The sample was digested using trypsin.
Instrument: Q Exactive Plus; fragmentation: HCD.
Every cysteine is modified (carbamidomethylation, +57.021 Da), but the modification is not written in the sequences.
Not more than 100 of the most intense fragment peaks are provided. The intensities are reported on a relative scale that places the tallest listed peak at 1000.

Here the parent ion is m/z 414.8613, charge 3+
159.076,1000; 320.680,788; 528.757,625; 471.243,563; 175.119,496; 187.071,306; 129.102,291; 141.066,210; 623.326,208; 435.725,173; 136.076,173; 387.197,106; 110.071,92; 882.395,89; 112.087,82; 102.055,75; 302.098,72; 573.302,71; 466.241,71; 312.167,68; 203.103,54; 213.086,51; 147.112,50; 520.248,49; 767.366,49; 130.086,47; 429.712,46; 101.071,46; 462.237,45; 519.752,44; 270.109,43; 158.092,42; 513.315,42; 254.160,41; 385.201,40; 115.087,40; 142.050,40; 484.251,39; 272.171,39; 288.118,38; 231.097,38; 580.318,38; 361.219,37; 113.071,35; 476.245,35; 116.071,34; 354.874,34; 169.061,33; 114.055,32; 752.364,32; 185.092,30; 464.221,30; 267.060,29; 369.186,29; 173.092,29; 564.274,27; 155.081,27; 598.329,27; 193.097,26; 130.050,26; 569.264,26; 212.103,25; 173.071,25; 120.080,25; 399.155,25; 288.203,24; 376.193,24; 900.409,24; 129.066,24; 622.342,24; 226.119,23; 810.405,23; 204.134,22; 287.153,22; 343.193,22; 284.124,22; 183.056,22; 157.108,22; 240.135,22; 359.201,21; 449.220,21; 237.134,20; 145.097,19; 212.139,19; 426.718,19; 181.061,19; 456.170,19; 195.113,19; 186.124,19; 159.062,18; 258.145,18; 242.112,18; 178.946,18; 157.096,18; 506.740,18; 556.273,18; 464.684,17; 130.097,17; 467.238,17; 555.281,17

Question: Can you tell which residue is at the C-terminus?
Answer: Arginine, symbol R.

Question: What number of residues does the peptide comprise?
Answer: Residue count: 11.

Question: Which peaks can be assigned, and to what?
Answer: 175.119 is y1 +R; 387.197 is y3 +PD; 320.680 is y5^2 +PR; 385.201 is y6^2 +E; 435.725 is y7^2 +T; 471.243 is y8^2 +A; 528.757 is y9^2 +D; 564.274 is y10^2 +A; 187.071 is b2 +DA; 302.098 is b3 +D; 157.108 is y1-H2O; 158.092 is y1-NH3; 369.186 is y3-H2O; 622.342 is y5-H2O; 623.326 is y5-NH3; 312.167 is y5-NH3^2; 752.364 is y6-NH3; 376.193 is y6-H2O^2; 426.718 is y7-H2O^2; 462.237 is y8-H2O^2; 519.752 is y9-H2O^2; 520.248 is y9-NH3^2; 169.061 is b2-H2O; 456.170 is b5-H2O; 159.076 is a2; 145.097 is internal AT-CO; 155.081 is internal AT-H2O; 173.092 is internal AT; 185.092 is internal PD-CO; 203.103 is internal TE-CO; 213.086 is internal PD; 231.097 is internal TE; 254.160 is internal PR; 270.109 is internal DAT-H2O; 288.118 is internal DAT; 466.241 is internal PRPD; 484.251 is internal TEPR; 102.055 is imm E; 112.087 is imm R-NH3

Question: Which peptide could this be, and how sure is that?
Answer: DADATEPRPDR [99%]

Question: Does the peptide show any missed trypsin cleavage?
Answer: None were missed.

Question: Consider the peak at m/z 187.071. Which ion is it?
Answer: It is b2 at m/z 187.071: the first 2 residues (DA), charge 1+.